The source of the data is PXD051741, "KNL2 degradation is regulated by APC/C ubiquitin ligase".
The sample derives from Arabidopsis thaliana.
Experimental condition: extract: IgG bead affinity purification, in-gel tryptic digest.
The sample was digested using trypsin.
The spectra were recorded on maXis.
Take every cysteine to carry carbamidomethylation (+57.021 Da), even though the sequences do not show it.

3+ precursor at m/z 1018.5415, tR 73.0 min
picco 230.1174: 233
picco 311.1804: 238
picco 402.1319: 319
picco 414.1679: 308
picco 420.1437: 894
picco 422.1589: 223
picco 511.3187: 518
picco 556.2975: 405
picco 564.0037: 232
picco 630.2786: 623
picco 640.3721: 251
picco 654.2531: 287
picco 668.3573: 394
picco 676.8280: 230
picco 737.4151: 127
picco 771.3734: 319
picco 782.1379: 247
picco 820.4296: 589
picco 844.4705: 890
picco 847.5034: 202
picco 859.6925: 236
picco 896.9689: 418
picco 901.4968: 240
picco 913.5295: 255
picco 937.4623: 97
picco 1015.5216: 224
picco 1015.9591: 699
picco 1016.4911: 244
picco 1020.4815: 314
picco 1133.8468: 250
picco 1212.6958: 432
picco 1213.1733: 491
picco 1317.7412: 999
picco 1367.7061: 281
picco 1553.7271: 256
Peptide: (ac)-M(ox)ETPLPPLSQLTPNPTPAAAVSSAIPAPVK, probability 60%
Precursor neutral mass: 3052.603 Da
Matched peaks:
402.13: b3-H2O
420.14: b3
511.32: y5
630.28: b5
844.47: y18(2+)
937.46: b8
1212.70: y25(2+)
1317.74: y27(2+)